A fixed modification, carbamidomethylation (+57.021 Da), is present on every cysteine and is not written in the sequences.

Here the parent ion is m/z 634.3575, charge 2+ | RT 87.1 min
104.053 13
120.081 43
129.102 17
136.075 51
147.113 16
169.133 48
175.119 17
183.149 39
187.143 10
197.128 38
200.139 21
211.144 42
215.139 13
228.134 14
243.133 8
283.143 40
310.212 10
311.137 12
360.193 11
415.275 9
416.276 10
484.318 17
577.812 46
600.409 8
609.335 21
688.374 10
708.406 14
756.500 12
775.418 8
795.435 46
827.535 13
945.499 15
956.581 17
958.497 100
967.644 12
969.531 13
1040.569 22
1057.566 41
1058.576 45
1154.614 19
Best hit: IPVYSVSSIFR, probability 0.99
Modified residues: none
Chemical formula: C60H94N14O16
Calculated mass: 1266.6972 Da
Precursor error: +2.5 ppm
Observed mass: 1266.700 Da
Order taken from the database: S7-F10
Peak identities: y1+ 175.119 | y5+ 609.335 | y6+ 708.406 | y7+ 795.435 | y8+ 958.497 | y9+ 1057.566 | y10+ 1154.614 | y10++ 577.812 | b2+ 211.144 | b3+ 310.212 | a2+ 183.149 | int PV-CO 169.133 | int PV 197.128 | int PVY 360.193 | Imm-F 120.081 | Imm-Y 136.075 | y9+ isotope 1058.576
Likely interfering peptide: FYEAGVGAIVLK [z=2] - y1+ 147.113 | b2+ 311.137 | y6+ 600.409 | y8+ 756.500 | y9+ 827.535 | y10+ 956.581

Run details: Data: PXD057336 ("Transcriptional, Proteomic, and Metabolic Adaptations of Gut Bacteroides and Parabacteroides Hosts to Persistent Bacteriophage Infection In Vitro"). The digesting enzyme was trypsin. The instrument was Orbitrap Exploris 480, and the fragmentation method was HCD.